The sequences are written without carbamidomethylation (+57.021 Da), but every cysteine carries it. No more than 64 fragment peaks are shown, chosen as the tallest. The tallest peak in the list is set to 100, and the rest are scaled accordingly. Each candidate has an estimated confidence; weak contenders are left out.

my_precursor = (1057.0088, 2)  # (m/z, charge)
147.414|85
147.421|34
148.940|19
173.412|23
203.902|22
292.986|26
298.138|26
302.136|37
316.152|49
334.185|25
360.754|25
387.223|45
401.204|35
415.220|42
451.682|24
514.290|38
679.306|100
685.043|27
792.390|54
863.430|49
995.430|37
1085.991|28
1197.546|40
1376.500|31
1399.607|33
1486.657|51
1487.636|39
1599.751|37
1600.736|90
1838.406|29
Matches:
1. ISDVVLSSDGNYALSGSWDK (90%)
PTMs: none | Theoretical neutral mass: 2112.0011 Da | Share of listed intensity explained: 53% | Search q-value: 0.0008 | Taxon: Spodoptera frugiperda | Termini: one end was not made by the enzyme | Order taken from the database: I1-D3, S8-D9, G10-Y12, S15-K20
Interpreted peaks:
b3-H2O+	298.138
int. SDV	302.136
b3+	316.152
a4+	387.223
int. SDVV	401.204
b4+	415.220
b5+	514.290
y6+	679.306
y7+	792.390
y8+	863.430
y11+	1197.546
y13+	1399.607
y14+	1486.657
y15+	1599.751

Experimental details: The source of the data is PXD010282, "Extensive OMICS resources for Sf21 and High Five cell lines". Species in the dataset: Spodoptera frugiperda and Trichoplusia ni. Recorded for this sample: strain: High Five; material: cells; extract: tryptic peptides, high pH reversed-phase prefractionated; method: MaxQuant Andromeda peak list, HCD FTMS. Cleavage enzyme: trypsin. The software merged each recognised isotope cluster into one peak at charge 1.